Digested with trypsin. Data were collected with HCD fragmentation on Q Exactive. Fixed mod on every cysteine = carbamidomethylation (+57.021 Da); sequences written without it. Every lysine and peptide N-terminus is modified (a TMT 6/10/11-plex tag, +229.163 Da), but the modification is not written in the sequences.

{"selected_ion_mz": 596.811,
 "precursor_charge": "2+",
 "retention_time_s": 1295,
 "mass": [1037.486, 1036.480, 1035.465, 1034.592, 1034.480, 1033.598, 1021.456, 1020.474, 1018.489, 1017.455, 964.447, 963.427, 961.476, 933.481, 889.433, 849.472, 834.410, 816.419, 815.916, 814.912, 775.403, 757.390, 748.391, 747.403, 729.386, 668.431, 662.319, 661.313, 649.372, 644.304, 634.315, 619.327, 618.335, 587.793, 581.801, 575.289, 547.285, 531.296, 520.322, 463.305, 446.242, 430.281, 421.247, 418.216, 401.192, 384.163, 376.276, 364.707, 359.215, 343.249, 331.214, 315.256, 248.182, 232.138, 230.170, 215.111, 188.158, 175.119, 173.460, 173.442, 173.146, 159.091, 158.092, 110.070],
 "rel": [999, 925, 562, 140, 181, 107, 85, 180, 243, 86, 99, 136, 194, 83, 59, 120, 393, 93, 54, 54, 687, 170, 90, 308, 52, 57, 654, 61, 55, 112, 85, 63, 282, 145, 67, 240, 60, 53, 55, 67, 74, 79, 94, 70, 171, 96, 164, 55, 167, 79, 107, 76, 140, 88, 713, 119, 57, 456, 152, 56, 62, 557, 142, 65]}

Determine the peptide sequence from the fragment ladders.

A neutral mass of 1191.607 Da follows from the precursor at m/z 596.811 with charge 2+.

The y ions, taken from the C-terminus, build up from water plus a proton (19.018):
y1 175.119: +156.101 = R
y2 232.138: +57.019 = G
y3 418.216: +186.078 = W
y4 531.296: +113.080 = L/I
y5 618.335: +87.039 = S
y7 834.410: +216.075 = a gap (could be D + T, or E + S, in either order)
From the last y ion up to MH+: 358.20 = E with the terminal +229.16

The b-ion series, read from the N-terminus, with a start of 1.007 (one proton):
b1 359.215: +358.208 = E with the terminal +229.16
b2 446.242: +87.027 = S
b3 575.289: +129.047 = E
b4 662.319: +87.030 = S
b5 775.403: +113.084 = L/I
b6 961.476: +186.073 = W
b7 1018.489: +57.013 = G
Delta (MH+ - H2O - last b): 156.12 = R

The spectrum is assigned to ESESLWGR, calculated mass 1191.609 Da. These steps cannot tell L from I.

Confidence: 99%
Labelled peaks: 230.170 = cleaved tag, 775.403 = b5, 662.319 = b4, 159.091 = imm. W, 175.119 = y1, 834.410 = y7, 747.403 = a5, 618.335 = y5, 1018.489 = b7, 575.289 = b3, 961.476 = b6, 401.192 = y3-NH3, 757.390 = b5-H2O, 359.215 = b1, 158.092 = y1-NH3, 215.111 = y2-NH3, 644.304 = b4-H2O, 331.214 = a1, 232.138 = y2, 933.481 = a6, 446.242 = b2, 418.216 = y3, 547.285 = a3, 531.296 = y4